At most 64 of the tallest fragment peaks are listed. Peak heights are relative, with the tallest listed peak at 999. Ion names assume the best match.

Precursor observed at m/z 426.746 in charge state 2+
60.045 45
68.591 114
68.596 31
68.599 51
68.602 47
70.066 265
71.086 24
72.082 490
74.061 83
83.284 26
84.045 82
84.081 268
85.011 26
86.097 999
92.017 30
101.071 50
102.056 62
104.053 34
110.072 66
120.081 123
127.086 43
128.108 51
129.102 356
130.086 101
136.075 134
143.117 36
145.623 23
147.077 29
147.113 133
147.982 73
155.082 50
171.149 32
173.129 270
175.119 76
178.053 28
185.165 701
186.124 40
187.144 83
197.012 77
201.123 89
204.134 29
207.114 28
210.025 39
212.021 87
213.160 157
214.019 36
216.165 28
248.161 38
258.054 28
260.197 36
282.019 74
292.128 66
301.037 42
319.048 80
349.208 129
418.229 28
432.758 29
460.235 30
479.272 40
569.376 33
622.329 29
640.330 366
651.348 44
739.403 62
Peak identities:
- y1+, 147.113
- y2+, 248.161
- y3+, 349.208
- y5+, 640.330
- y6+, 739.403
- b2+, 213.160
- y1-H2O+, 129.102
- y1-NH3+, 130.086
- a2+, 185.165
- p-NH3++, 418.229
- int. YQ, 292.128
- imm V, 72.082
- imm T, 74.061
- imm Q-NH3, 84.045
- imm K-NH3, 84.081
- imm L/I, 86.097
- imm Q, 101.071
- imm Y, 136.075
Possible peptides:
1. LVYQTTK: 98%
Mods: none
Calculated monoisotopic mass: 851.4753 Da
Precursor neutral mass: 851.477 Da
Order taken from the database: Y3-Q4

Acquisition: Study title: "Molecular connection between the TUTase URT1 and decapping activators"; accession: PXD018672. This sample is of Arabidopsis thaliana origin. Cleaved with trypsin.